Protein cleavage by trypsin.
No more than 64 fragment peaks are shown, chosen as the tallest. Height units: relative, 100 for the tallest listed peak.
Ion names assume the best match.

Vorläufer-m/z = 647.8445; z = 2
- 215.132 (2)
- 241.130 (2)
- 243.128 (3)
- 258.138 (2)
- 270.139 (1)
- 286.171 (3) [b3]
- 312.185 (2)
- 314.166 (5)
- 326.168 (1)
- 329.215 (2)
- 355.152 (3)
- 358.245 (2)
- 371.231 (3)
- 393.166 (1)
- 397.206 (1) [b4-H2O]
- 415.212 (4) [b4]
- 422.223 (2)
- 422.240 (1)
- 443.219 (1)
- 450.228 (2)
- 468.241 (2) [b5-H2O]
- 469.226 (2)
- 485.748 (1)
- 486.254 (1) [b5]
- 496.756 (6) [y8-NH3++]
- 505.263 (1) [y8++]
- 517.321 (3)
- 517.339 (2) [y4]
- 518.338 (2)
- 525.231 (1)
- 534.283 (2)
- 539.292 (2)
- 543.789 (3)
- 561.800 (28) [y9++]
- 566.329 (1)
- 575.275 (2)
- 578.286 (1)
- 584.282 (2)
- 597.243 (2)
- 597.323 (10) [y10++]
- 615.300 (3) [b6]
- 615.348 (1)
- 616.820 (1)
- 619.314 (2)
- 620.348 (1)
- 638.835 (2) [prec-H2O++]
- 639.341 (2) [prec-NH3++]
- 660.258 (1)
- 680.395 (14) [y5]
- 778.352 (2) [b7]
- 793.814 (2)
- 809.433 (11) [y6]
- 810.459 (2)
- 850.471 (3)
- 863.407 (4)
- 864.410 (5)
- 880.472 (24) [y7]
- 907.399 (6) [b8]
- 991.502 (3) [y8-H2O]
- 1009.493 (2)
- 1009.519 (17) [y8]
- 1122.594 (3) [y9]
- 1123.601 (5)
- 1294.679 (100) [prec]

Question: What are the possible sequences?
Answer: TALEAEYEKIK
Confidence: almost certain, 99%

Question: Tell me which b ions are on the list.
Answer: b3, b4, b5, b6, b7 and b8.

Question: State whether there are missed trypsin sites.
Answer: 1, after K9.

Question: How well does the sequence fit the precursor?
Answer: The calculated m/z is 647.8481, so the error is -5.5 ppm.